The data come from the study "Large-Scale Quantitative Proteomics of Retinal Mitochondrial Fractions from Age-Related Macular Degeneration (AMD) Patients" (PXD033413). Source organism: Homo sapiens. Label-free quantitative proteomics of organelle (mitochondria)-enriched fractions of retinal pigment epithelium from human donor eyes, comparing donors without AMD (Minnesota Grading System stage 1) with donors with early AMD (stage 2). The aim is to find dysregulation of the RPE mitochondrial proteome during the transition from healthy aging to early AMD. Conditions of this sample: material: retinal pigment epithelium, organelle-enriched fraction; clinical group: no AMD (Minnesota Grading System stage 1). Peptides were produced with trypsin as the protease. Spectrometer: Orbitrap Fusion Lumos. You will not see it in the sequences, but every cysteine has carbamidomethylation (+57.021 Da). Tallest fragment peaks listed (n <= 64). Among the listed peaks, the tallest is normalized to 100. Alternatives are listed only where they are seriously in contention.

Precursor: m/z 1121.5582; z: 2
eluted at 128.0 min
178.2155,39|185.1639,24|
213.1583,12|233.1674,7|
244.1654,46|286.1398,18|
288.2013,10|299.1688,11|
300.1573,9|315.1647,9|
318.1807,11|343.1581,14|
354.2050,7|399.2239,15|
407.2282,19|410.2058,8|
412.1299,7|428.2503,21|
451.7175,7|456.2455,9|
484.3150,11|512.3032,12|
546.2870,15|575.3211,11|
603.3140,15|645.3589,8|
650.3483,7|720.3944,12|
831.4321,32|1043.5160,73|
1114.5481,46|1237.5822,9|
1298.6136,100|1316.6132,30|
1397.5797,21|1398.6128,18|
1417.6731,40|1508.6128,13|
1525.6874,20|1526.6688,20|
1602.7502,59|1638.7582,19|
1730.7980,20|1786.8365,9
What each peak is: y2+ at 288.20 | y4+ at 546.29 | y5+ at 645.36 | y6+ at 831.43 | y8+ at 1043.52 | y9+ at 1114.55 | y10+ at 1316.61 | y11+ at 1417.67 | y13+ at 1602.75 | y14+ at 1730.80 | b2+ at 213.16 | b4+ at 399.22 | b5+ at 512.30 | y10-H2O+ at 1298.61 | a2+ at 185.16 | internal VEG at 286.14 | internal GLQ at 299.17
Proposed peptide: LVEGLQGQTW(+15.99)APDWVEELR
ID confidence: very likely, 90%
Calculated mass: 2241.1066 Da | Precursor error: -2.1 ppm | Share of listed intensity explained: 57% | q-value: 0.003 | Source protein: 2-hydroxyacyl-CoA lyase 2 (ILVBL, A1L0T0) | Position in protein: 405-423 | Neutral mass: 2241.102 Da | Residues the ladder does not order: L1-V2, E3-G4, G7-Q8, P12-D13, L18-R19